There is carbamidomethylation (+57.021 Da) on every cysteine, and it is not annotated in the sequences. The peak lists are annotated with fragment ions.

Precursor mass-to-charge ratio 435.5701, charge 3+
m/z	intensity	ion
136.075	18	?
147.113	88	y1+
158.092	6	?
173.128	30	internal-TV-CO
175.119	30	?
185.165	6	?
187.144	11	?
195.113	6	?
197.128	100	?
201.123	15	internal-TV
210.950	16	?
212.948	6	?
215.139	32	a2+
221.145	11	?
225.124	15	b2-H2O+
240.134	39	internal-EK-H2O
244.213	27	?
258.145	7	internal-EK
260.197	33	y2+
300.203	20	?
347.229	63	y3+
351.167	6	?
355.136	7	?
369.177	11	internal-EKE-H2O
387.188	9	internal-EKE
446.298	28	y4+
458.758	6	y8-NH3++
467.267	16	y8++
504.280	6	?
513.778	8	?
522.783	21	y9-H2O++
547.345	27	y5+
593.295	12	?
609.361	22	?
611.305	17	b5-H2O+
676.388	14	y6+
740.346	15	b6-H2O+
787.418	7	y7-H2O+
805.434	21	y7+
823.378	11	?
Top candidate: EIEKEETVSIK (99%)
Mods: none
Molecular formula: C56H97N13O22
Share of listed intensity explained: 61%
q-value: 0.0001
Precursor neutral mass: 1303.688 Da
Residues the ladder does not order: E1-E3

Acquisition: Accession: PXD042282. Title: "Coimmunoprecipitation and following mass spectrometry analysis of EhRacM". The sample was obtained from Entamoeba histolytica HM-1:IMSS. Sample details: strain: HM-1:IMSS; material: trophozoites; genotype: HA-EhRacM overexpression; treatment: DSP crosslinking; medium: BIS medium; extract: anti-HA co-immunoprecipitation eluate. The sample was digested using trypsin. Source instrument: Orbitrap Fusion Lumos.